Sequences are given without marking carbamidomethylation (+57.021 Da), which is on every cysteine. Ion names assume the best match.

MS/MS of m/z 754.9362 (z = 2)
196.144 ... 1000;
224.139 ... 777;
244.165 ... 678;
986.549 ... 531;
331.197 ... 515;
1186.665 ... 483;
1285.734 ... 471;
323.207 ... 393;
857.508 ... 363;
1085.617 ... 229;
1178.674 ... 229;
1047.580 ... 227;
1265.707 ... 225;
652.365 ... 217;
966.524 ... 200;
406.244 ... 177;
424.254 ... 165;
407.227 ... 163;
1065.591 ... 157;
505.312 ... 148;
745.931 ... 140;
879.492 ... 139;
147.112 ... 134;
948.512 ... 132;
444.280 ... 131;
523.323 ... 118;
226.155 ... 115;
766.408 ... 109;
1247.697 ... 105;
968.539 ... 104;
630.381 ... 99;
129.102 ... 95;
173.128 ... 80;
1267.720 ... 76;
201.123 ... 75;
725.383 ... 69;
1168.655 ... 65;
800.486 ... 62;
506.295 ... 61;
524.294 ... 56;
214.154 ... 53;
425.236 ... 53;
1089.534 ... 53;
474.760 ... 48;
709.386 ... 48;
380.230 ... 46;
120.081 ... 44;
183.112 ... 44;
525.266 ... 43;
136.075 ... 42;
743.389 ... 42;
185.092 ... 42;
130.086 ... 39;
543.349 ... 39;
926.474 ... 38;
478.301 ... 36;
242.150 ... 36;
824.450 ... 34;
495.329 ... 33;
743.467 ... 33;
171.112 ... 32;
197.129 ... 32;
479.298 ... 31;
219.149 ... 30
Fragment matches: no assignments
Best candidate: no reliable match
Observed mass: 1507.858 Da

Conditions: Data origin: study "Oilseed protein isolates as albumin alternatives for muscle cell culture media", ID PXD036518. Recorded for this sample: organism: Glycine max; material: soybean protein isolate; extract: alkaline extraction, acid precipitation, soluble at pH 7.2, ultrafiltration 3 kDa. Proteins were subjected to digestion with trypsin. Instrument: Orbitrap Exploris 480 (fragmentation by HCD).